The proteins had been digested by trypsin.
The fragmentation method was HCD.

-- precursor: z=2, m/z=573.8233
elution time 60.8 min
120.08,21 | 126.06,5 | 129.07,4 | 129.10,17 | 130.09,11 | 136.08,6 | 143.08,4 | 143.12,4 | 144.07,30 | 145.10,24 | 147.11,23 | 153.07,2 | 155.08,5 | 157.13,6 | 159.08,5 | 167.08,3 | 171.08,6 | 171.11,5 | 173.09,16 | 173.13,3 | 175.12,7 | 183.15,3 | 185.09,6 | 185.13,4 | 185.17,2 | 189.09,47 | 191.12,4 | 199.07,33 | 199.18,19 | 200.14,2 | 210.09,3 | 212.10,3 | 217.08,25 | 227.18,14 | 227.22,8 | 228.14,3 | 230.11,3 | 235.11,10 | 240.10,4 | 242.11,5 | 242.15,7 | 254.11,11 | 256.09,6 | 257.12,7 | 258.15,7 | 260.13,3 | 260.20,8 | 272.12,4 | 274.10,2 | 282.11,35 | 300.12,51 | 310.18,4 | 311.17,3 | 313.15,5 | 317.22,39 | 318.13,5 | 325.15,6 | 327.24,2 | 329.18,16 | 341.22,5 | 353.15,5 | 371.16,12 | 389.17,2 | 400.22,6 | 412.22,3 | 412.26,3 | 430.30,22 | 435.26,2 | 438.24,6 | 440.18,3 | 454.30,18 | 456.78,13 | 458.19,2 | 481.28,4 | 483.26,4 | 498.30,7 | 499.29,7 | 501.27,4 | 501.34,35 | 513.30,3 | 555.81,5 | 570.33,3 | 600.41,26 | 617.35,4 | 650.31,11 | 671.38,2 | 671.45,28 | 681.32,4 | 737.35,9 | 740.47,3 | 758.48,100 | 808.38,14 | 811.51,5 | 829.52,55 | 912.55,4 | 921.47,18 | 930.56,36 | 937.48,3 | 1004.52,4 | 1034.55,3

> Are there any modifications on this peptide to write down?
None to report.

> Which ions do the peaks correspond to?
129.10 y1-H2O, 130.09 y1-NH3, 143.12 int AV-CO, 145.10 int TA-CO, 147.11 y1, 155.08 int TA-H2O, 157.13 int AI-CO, 159.08 int AS, 171.11 int AV, 173.09 int TA, 185.13 int AI, 189.09 a2, 199.07 b2-H2O, 212.10 int ASA-H2O, 217.08 b2, 230.11 int ASA, 242.11 int TAS-H2O, 242.15 int AVA, 258.15 int SAV, 260.13 int TAS, 260.20 y2, 300.12 b3-H2O, 317.22 y3, 318.13 b3, 329.18 int ASAV, 341.22 int VAIG, 371.16 b4-H2O, 389.17 b4, 430.30 y4, 456.78 y10-H2O++, 458.19 b5-H2O, 501.34 y5, 600.41 y6, 671.45 y7, 740.47 y8-H2O, 758.48 y8, 811.51 y9-H2O, 829.52 y9, 912.55 y10-H2O, 930.56 y10

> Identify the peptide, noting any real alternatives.
1. DTTASAVAIGLK [99%]
Another precursor seems to contribute: LLLASPDAGYK (2+, m/z 574.33): 227.18 b2, 310.18 y2, 438.24 y4, 650.31 y6, 737.35 y7, 808.38 y8, 921.47 y9, 1034.55 y10